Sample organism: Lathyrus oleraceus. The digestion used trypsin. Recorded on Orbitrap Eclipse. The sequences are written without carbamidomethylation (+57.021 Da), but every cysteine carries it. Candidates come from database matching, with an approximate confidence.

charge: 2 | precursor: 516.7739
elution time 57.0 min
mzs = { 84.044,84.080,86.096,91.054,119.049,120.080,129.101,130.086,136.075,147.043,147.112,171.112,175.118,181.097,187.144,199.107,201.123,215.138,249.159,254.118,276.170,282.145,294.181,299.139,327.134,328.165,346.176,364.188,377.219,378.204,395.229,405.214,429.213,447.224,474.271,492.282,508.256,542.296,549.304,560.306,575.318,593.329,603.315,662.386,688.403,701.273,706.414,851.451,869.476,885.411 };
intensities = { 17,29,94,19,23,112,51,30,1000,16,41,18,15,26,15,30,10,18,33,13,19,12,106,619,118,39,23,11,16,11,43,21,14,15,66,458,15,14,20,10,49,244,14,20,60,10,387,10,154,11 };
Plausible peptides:
#1 YYITPTFK (confident, 99%)
PTMs: none | Molecular formula: C52H73N9O13 | Monoisotopic mass: 1031.5328 Da | Mass error: +0.4 ppm | Explained intensity: 93% | Bonds covered: 7 of 7 | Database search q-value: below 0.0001 | Source protein: Uncharacterized protein (KIW84_046320, A0A9D4XL04) | Residues: 287-294
Marked peaks: {"K-NH3 immonium": 84.080, "L/I immonium": 86.096, "F immonium": 120.080, "y1-H2O": 129.101, "y1-NH3": 130.086, "Y immonium": 136.075, "y1": 147.112, "int TP-CO": 171.112, "int TP-H2O": 181.097, "int IT-CO": 187.144, "int TP": 199.107, "int IT": 215.138, "y2-H2O": 276.170, "y2": 294.181, "a2": 299.139, "b2": 327.134, "int PTF-H2O": 328.165, "int PTF": 346.176, "y3-H2O": 377.219, "y3-NH3": 378.204, "y3": 395.229, "int TPTF": 447.224, "y4-H2O": 474.271, "y4": 492.282, "parent-NH3 2+": 508.256, "y5-H2O": 575.318, "y5": 593.329, "y6-H2O": 688.403, "y6": 706.414, "y7": 869.476}